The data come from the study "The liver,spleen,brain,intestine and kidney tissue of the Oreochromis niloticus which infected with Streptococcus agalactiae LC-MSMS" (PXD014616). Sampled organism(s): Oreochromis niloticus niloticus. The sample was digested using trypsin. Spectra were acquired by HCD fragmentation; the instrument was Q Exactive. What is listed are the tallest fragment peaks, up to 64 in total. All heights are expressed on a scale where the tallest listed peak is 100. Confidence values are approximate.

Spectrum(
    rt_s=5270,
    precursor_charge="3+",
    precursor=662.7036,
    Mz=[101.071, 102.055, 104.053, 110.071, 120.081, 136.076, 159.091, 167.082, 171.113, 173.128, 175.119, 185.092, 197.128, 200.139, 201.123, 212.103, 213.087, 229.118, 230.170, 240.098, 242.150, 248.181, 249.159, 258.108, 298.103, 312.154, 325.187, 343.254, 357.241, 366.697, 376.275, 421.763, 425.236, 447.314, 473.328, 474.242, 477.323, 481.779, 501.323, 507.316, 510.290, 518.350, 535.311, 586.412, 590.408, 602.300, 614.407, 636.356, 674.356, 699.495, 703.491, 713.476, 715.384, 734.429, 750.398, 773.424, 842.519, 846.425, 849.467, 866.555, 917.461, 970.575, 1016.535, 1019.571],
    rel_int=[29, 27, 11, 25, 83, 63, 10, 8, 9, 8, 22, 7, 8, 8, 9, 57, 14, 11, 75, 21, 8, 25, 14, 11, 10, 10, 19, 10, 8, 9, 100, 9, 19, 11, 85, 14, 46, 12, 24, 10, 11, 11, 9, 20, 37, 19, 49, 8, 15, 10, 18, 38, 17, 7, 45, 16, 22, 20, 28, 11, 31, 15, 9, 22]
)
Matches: {"(tmt)-LASIVEQVAMLQNQGR": "almost certain"}
Mods: a TMT 6/10/11-plex tag on the N-terminus; Bonds covered: 12 of 15; Source protein: Delta-1-pyrroline-5-carboxylate synthase (ALDH18A1, A0A669BGX4); Residues: 81-96; Neutral mass: 1985.089 Da
Assignments: 101.071: imm(Q); 102.055: imm(E); 104.053: imm(M); 175.119: y1; 230.170: tag ion; 343.254: b1; 473.328: a3; 474.242: y4; 501.323: b3; 586.412: a4; 602.300: y5; 614.407: b4; 713.476: b5; 715.384: y6; 842.519: b6; 846.425: y7; 917.461: y8; 970.575: b7; 1016.535: y9